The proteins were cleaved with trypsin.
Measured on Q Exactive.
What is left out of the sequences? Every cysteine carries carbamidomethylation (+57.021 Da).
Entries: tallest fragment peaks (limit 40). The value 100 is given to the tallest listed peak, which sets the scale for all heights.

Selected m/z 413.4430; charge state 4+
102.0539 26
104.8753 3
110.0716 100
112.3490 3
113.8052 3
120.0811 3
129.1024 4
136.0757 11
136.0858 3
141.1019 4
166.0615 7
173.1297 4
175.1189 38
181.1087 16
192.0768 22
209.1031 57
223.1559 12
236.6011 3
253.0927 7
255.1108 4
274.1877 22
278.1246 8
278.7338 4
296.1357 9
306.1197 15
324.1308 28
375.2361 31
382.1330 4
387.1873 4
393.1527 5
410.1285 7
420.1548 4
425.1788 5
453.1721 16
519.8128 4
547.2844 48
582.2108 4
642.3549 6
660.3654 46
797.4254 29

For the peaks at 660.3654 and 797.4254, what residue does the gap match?
Spacing 137.0600 -> histidine (H), residue mass 137.0589.

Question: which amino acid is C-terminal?
R, arginine.

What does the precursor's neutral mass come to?
With 1.00728 as the proton mass, (m/z − 1.00728) × 4 = 1649.743 Da.

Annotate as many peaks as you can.
y1 +R 175.1189, y2 +V 274.1877, y3 +T 375.2361, y5 +GD 547.2844, y6 +I 660.3654, y7 +H 797.4254, b2 +AH 209.1031, b3 +D 324.1308, b4 +E 453.1721, b5 +E 582.2108, y6-H2O 642.3549, b3-H2O 306.1197, a2 181.1087, a3 296.1357, a4 425.1788, int(HD) 253.0927, int(HDE) 382.1330, int(IGDT) 387.1873, immonium E 102.0539, immonium H 110.0716

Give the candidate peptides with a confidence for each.
AHDEENSAHIGDTVR
Est. probability: 99%

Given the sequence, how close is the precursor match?
Theoretical m/z 413.4421; mass error +2.1 ppm.

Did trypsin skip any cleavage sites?
Missed cleavages: none.